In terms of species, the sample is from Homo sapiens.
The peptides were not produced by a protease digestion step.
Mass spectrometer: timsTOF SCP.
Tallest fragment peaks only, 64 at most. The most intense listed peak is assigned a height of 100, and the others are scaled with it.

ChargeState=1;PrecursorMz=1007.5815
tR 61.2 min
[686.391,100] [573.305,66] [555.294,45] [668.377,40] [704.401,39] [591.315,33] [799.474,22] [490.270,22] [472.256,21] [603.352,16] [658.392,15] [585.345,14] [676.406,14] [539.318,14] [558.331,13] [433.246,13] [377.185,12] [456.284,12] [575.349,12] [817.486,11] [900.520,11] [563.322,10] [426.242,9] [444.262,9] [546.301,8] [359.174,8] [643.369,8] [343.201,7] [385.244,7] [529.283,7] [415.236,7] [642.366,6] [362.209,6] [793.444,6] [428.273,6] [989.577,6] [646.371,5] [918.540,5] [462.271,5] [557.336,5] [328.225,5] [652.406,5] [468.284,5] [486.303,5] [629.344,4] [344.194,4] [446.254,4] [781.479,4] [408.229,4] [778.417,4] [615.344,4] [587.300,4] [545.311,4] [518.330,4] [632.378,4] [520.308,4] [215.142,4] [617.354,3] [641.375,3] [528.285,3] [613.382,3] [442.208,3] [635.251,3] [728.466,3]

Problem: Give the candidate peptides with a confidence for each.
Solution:
* TIFAGTLITA, very high

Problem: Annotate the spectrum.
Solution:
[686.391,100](b(7)-H2O+) [573.305,66](b(6)-H2O+) [555.294,45](?) [668.377,40](?) [704.401,39](b(7)+) [591.315,33](b(6)+) [799.474,22](b(8)-H2O+) [490.270,22](b(5)+) [472.256,21](b(5)-H2O+) [603.352,16](?) [658.392,15](?) [585.345,14](?) [676.406,14](a(7)+) [539.318,14](?) [558.331,13](?) [433.246,13](b(4)+) [377.185,12](internal-FAGT) [456.284,12](?) [575.349,12](y(6)+) [817.486,11](b(8)+) [900.520,11](b(9)-H2O+) [563.322,10](a(6)+) [426.242,9](?) [444.262,9](?) [546.301,8](?) [359.174,8](?) [643.369,8](?) [343.201,7](internal-AGTL) [385.244,7](internal-GTLI) [529.283,7](?) [415.236,7](?) [642.366,6](?) [362.209,6](b(3)+) [793.444,6](y(8)+) [428.273,6](?) [989.577,6](precursor-H2O+) [646.371,5](y(7)+) [918.540,5](b(9)+) [462.271,5](a(5)+) [557.336,5](y(6)-H2O+) [328.225,5](internal-TLI) [652.406,5](?) [468.284,5](?) [486.303,5](?) [629.344,4](?) [344.194,4](?) [446.254,4](?) [781.479,4](?) [408.229,4](?) [778.417,4](?) [615.344,4](?) [587.300,4](?) [545.311,4](?) [518.330,4](y(5)+) [632.378,4](?) [520.308,4](?) [215.142,4](b(2)+) [617.354,3](?) [641.375,3](?) [528.285,3](?) [613.382,3](?) [442.208,3](?) [635.251,3](?) [728.466,3](?)

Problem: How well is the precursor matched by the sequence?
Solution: The m/z should be 1007.5772 in theory, so the error is +4.3 ppm.

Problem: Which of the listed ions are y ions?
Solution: y5, y6, y7 and y8.